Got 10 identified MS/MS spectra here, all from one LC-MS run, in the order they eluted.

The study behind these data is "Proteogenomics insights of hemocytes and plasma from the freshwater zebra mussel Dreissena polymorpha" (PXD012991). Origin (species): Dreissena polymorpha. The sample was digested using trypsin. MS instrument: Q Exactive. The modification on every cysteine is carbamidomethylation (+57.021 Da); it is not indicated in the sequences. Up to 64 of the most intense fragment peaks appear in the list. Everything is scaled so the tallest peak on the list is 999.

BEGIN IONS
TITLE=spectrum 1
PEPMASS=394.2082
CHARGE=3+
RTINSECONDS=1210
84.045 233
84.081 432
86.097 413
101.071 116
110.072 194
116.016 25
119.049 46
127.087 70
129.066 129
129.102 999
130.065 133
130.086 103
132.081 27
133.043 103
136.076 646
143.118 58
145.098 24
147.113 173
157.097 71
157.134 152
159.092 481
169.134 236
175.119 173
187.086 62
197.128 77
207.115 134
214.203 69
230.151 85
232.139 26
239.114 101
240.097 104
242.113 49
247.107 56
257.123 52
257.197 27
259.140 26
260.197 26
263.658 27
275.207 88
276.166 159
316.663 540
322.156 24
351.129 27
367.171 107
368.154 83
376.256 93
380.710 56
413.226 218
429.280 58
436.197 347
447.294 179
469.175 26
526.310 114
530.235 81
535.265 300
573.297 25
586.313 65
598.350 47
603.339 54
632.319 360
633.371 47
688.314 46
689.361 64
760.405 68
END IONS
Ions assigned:
imm. Q-NH3	84.045
imm. K-NH3	84.081
a1	101.071
y1-H2O	129.102
y1-NH3	130.086
imm. Y	136.076
y1	147.113
imm. W	159.092
b2-H2O	239.114
b2-NH3	240.097
b2	257.123
y2-H2O	257.197
y2	275.207
b3-H2O	367.171
b3-NH3	368.154
y3	376.256
y4-H2O	429.280
y4	447.294
b4-H2O	530.235
y5	633.371
Call: QQQYWATKK
Conf.: 99%
Modifications: none
Monoisotopic mass: 1179.6037 Da
Mass error: -0.7 ppm
Explained intensity: 46%
Protein: RRM domain-containing protein (DPMN_128758, A0A9D4H026)
Protein positions: 100-108
Organism: Dreissena polymorpha
Order not fixed by the main ion series: Q3-Y4

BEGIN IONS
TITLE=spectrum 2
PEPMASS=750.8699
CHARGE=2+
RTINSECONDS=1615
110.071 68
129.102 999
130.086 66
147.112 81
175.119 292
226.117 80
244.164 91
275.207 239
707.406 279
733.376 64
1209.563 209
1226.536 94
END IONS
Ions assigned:
y1-H2O	129.102
y1-NH3	130.086
y1	147.112
y2	275.207
y6	707.406
y11	1209.563
b11	1226.536
Call: KYDADNSGFLDKK
Conf.: 90%
Modifications: none
Monoisotopic mass: 1499.7256 Da
Mass error: -0.3 ppm
Explained intensity: 77%
Order not fixed by the main ion series: K1-Y2, D3-S7, G8-D11

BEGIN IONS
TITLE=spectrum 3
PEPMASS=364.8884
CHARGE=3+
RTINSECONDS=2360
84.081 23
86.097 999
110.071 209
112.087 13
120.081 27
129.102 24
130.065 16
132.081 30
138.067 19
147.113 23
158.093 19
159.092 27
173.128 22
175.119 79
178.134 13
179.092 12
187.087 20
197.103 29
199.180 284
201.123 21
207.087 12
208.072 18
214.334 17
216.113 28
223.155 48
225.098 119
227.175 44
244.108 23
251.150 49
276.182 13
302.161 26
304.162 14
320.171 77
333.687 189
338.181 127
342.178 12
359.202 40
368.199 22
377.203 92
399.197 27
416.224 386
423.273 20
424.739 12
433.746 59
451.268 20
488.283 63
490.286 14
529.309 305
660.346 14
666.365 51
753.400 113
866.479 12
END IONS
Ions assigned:
imm. L/I	86.097
imm. H	110.071
imm. R-NH3	112.087
y1-NH3	158.093
LS-CO internal	173.128
y1	175.119
SH-CO internal	197.103
a2	199.180
LS internal	201.123
SH-H2O internal	207.087
HL-CO internal	223.155
SH internal	225.098
b2	227.175
HL internal	251.150
LSH-H2O internal	320.171
y6++	333.687
LSH internal	338.181
y3-NH3	342.178
y3	359.202
y7-H2O++	368.199
y7++	377.203
y4-NH3	399.197
y4	416.224
y8-H2O++	424.739
y8++	433.746
ILSH internal	451.268
y9++	490.286
y5	529.309
y6	666.365
y7	753.400
y8	866.479
Call: IILSHLGPSR
Conf.: 99%
Modifications: none
Monoisotopic mass: 1091.6451 Da
Mass error: -1.6 ppm
Explained intensity: 88%
Protein: Sulfotransferase domain-containing protein (DPMN_154542, A0A9D4J975)
Protein positions: 105-114
Organism: Dreissena polymorpha
Order not fixed by the main ion series: P8-S9

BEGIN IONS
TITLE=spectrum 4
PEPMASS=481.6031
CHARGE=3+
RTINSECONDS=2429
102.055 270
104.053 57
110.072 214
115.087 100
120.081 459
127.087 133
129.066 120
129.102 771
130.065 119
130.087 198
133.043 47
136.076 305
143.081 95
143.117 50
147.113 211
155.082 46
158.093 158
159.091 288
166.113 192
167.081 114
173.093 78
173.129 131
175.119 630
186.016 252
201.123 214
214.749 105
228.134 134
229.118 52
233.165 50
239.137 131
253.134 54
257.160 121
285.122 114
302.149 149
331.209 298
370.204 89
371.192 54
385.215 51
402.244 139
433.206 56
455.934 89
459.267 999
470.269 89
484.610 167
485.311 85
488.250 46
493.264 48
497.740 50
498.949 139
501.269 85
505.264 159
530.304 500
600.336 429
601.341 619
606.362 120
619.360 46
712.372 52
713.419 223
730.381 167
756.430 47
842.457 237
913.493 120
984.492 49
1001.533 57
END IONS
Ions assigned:
imm. E	102.055
AA-CO internal	115.087
AG internal	129.066
AA internal	143.081
y1-NH3	158.093
TV-CO internal	173.129
y1	175.119
TV internal	201.123
AGV internal	228.134
DI internal	229.118
y2-NH3	257.160
y3	331.209
VGVD internal	371.192
y4-NH3	385.215
y4	402.244
y5	459.267
b5	485.311
y6	530.304
b6	600.336
y7	601.341
y8-H2O	712.372
b7	713.419
y8	730.381
b8	842.457
b9	913.493
Call: KTVGVDIEAAGAGVR
Conf.: 99%
Modifications: none
Monoisotopic mass: 1441.7889 Da
Mass error: -1.0 ppm
Explained intensity: 52%
Protein: T-complex protein 1 subunit theta (DPMN_046421, A0A9D4I0I3)
Protein positions: 422-436
Organism: Dreissena polymorpha
Order not fixed by the main ion series: K1-V5, G13-V14

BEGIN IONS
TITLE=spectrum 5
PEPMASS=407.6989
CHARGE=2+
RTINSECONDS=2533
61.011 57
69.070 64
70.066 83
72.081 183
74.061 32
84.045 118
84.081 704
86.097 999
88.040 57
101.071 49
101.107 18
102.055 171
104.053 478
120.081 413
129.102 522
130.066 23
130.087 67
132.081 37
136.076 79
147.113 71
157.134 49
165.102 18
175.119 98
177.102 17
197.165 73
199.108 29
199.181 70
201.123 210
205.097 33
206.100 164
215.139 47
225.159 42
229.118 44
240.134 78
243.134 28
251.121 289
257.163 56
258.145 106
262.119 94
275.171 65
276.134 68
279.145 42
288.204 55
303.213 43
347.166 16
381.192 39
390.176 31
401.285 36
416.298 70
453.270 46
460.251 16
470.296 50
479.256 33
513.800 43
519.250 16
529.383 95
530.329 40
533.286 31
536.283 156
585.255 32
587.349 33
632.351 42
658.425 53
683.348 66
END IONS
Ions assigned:
imm. Q-NH3	84.045
imm. K-NH3	84.081
imm. Q	101.071
imm. K	101.107
imm. M	104.053
imm. F	120.081
y1-H2O	129.102
y1-NH3	130.087
y1	147.113
y4++	240.134
a2	251.121
y2-H2O	257.163
y2-NH3	258.145
FGG internal	262.119
y2	275.171
GGFQ internal	390.176
y4	479.256
y5-NH3	519.250
y5	536.283
y6	683.348
Call: MFGGFQK
Conf.: 99%
Modifications: none
Monoisotopic mass: 813.3843 Da
Mass error: -1.3 ppm
Explained intensity: 49%
Protein: S-formylglutathione hydrolase (DPMN_143380, A0A9D4JJM2)
Protein positions: 41-47
Organism: Dreissena polymorpha
Order not fixed by the main ion series: G4-F5

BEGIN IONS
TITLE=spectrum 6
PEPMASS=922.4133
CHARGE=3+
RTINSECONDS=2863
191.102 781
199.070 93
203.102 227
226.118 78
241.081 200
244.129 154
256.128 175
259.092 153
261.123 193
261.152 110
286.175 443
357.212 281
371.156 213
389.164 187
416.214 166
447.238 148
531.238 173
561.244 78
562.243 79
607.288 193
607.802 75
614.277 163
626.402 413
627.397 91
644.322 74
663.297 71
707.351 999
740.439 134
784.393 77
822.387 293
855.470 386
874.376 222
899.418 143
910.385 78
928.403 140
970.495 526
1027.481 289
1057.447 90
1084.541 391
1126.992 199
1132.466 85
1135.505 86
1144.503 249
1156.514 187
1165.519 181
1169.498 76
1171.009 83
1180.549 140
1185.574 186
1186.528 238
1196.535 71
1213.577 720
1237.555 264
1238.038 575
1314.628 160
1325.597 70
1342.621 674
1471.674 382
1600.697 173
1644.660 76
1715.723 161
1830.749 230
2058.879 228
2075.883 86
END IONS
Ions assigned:
y2	191.102
TT internal	203.102
EE-H2O internal	241.081
DK internal	244.129
EE internal	259.092
b3	286.175
b4	357.212
y4-H2O	389.164
DKTA internal	416.214
y6-H2O	561.244
b12++	607.288
b6	626.402
b13-NH3++	663.297
y7	707.351
b8	740.439
y8	822.387
b9	855.470
b10	970.495
b11	1084.541
b21-H2O++	1135.505
b21++	1144.503
y11	1165.519
b22-H2O++	1171.009
b12-NH3	1196.535
b12	1213.577
b23++	1237.555
a13	1314.628
b13-NH3	1325.597
b13	1342.621
b14	1471.674
b15	1600.697
b16	1715.723
b17	1830.749
b19	2058.879
Call: SVVALRGGDDNEEEEDDLDKTADTTA
Conf.: 99%
Modifications: none
Monoisotopic mass: 2764.2159 Da
Mass error: +0.8 ppm
Explained intensity: 68%
Protein: Myosin motor domain-containing protein (DPMN_026642, A0A9D4RDQ0)
Protein positions: 1831-1856
Organism: Dreissena polymorpha
Order not fixed by the main ion series: S1-V3, L5-R6, K20-T21, A22-D23, T25-A26

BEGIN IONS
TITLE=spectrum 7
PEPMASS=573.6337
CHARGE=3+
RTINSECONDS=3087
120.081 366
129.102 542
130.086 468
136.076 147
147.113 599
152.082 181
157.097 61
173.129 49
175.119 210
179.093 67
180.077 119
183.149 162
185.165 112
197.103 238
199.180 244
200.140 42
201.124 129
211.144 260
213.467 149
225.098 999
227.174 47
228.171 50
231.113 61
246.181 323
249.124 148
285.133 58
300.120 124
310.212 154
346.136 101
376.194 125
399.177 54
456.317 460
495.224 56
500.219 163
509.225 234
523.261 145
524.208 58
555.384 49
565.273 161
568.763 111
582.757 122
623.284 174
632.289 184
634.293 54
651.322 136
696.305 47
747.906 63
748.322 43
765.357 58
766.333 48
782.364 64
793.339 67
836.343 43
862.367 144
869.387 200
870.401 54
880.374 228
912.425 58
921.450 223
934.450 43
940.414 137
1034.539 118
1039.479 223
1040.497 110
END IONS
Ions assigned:
imm. F	120.081
y1-H2O	129.102
y1-NH3	130.086
y1	147.113
PL-CO internal	183.149
a2	197.103
PL internal	211.144
b2	225.098
y2-H2O	228.171
y2	246.181
HF internal	285.133
PSD internal	300.120
VPL internal	310.212
NHF internal	399.177
y4	456.317
b9-H2O++	500.219
b9++	509.225
b5	524.208
y5	555.384
b10++	582.757
b11-H2O++	623.284
b11++	632.289
y13++	747.906
b7-H2O	748.322
b7	766.333
b8-H2O	862.367
b8	880.374
Call: HSPSDLENHFVPLVK
Conf.: 99%
Modifications: none
Monoisotopic mass: 1717.8788 Da
Mass error: +0.3 ppm
Explained intensity: 61%
Protein: Phosphatase PP2A regulatory subunit A/Splicing factor 3B subunit 1-like HEAT repeat domain-containing protein (DPMN_058194, A0A9D4C1Q3)
Protein positions: 161-175
Organism: Dreissena polymorpha
Order not fixed by the main ion series: H1-S2, P3-D5, L6-E7, P12-L13

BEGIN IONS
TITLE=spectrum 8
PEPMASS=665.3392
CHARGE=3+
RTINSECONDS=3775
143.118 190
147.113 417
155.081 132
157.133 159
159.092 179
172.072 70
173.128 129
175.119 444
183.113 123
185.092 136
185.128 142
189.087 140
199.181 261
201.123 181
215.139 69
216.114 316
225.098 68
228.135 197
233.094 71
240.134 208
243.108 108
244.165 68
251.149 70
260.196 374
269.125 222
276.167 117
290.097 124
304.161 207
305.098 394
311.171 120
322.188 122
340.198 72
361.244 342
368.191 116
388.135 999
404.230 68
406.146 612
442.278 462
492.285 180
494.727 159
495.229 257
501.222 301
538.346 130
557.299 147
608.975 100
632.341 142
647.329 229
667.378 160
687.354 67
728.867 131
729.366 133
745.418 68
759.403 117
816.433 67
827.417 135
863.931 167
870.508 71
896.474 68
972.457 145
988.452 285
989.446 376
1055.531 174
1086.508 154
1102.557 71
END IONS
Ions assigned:
a2	143.118
y1	175.119
y4	538.346
y12++	728.867
y12++ isotope	729.366
y6	827.417
y15++	863.931
y8	1055.531
Call: GLPGNVSDAKDLCELLHR
Conf.: 90%
Modifications: only the fixed ones
Monoisotopic mass: 1993.0051 Da
Mass error: -4.7 ppm
Explained intensity: 12%
Protein: Uncharacterized protein (DPMN_086726, A0A9D4QVG2)
Protein positions: 560-577
Organism: Dreissena polymorpha
Order not fixed by the main ion series: G1-P3, G4-V6, S7-K10, D11-L12, C13-E14, L15-H17

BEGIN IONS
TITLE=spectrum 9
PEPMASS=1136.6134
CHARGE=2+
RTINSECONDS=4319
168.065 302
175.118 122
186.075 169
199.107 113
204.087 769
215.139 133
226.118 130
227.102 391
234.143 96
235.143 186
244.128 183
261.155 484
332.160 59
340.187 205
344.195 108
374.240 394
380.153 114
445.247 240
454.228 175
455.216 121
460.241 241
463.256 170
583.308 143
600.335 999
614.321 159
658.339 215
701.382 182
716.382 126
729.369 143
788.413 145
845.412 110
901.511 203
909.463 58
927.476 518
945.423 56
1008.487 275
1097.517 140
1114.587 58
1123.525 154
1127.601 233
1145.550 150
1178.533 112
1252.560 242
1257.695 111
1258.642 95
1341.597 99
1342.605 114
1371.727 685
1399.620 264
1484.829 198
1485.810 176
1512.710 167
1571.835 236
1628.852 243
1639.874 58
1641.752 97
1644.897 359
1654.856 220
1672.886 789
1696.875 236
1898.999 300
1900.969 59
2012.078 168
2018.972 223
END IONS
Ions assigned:
TP internal	199.107
b2	215.139
PE internal	227.102
y2-NH3	244.128
y2	261.155
PEL internal	340.187
b3-H2O	344.195
y3	374.240
b4-H2O	445.247
PELN internal	454.228
b4	463.256
y5-NH3	583.308
y5	600.335
y6	701.382
y7	788.413
y8	901.511
parent-H2O++	1127.601
b12	1371.727
b13	1484.829
b14	1571.835
y14	1639.874
a15	1644.897
b15-H2O	1654.856
b15	1672.886
y15	1696.875
b17	1898.999
b18	2012.078
Call: ITFTIGPIRQEDLSTPELNK
Conf.: 99%
Modifications: none
Monoisotopic mass: 2271.2111 Da
Mass error: +0.5 ppm
Explained intensity: 54%
Protein: Uncharacterized protein (DPMN_034226, A0A9D4M8K8)
Protein positions: 6-25
Organism: Dreissena polymorpha
Order not fixed by the main ion series: I1-T2, F3-T4, P7-D12, P16-E17, N19-K20

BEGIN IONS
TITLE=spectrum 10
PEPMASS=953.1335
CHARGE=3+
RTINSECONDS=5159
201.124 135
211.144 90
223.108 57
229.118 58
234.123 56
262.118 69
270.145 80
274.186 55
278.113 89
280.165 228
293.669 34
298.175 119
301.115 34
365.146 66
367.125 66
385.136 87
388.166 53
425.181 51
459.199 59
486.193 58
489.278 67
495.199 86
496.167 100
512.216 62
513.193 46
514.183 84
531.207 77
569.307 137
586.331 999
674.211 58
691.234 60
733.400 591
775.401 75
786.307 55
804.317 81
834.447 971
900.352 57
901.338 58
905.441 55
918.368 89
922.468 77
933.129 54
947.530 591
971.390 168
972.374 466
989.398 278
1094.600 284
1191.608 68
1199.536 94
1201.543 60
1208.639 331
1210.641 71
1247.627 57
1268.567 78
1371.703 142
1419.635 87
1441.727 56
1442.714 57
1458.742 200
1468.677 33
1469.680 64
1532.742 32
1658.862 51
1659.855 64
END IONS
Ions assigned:
IS internal	201.124
PI internal	211.144
NF-CO internal	234.123
NF internal	262.118
y2	274.186
YN internal	278.113
PIS-H2O internal	280.165
y5++	293.669
PIS internal	298.175
b3	301.115
SYN internal	365.146
b4-NH3	385.136
CLN internal	388.166
YNF internal	425.181
CLNA internal	459.199
y4	489.278
SYNF internal	512.216
b5-H2O	513.193
b5-NH3	514.183
b5	531.207
y5-NH3	569.307
y5	586.331
b6-NH3	674.211
b6	691.234
y6	733.400
b7-H2O	786.307
b7	804.317
y7	834.447
b8-H2O	900.352
b8-NH3	901.338
b8	918.368
y8	947.530
b9-H2O	971.390
b9-NH3	972.374
b9	989.398
y9	1094.600
y10-NH3	1191.608
b11	1199.536
y10	1208.639
b12-H2O	1268.567
y11	1371.703
y12-NH3	1441.727
y12	1458.742
b14-H2O	1468.677
y14	1658.862
y14 isotope	1659.855
Call: QGDTECLNAPISLSYNFLTFPTNVR
Conf.: 99%
Modifications: only the fixed ones
Monoisotopic mass: 2856.3752 Da
Mass error: +1.2 ppm
Explained intensity: 86%
Protein: EGF-like domain-containing protein (DPMN_004896, A0A9D4MSG1)
Protein positions: 657-681
Organism: Dreissena polymorpha
Order not fixed by the main ion series: Q1-D3, T4-E5, P10-I11, S12-L13, T22-N23, V24-R25